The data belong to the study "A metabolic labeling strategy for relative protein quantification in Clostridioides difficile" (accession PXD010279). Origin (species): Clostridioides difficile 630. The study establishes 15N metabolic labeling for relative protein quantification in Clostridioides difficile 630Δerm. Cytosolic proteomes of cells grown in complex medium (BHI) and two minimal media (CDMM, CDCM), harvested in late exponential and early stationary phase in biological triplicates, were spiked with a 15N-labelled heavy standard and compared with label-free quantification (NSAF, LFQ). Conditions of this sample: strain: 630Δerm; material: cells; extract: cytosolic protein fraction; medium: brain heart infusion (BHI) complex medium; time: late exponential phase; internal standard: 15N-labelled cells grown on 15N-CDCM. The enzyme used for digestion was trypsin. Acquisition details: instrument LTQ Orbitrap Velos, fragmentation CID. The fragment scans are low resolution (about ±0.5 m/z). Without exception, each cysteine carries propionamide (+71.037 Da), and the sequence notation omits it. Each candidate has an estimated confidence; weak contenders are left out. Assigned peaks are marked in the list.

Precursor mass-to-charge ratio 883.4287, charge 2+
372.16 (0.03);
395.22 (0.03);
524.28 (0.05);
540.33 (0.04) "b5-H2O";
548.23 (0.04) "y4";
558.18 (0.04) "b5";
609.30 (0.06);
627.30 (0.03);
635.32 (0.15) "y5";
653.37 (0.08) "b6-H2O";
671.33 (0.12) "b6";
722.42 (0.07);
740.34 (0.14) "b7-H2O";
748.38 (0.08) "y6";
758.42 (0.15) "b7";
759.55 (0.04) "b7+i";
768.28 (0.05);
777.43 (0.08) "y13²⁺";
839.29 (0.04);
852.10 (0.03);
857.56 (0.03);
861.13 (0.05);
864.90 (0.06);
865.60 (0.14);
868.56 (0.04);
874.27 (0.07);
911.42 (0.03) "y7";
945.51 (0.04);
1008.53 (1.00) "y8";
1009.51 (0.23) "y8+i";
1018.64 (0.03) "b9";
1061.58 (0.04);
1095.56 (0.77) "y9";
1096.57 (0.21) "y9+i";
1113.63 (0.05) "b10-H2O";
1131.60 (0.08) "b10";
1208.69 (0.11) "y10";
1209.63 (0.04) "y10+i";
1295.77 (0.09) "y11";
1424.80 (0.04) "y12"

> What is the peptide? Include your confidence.
VIEESLSPYLSDEER, 99%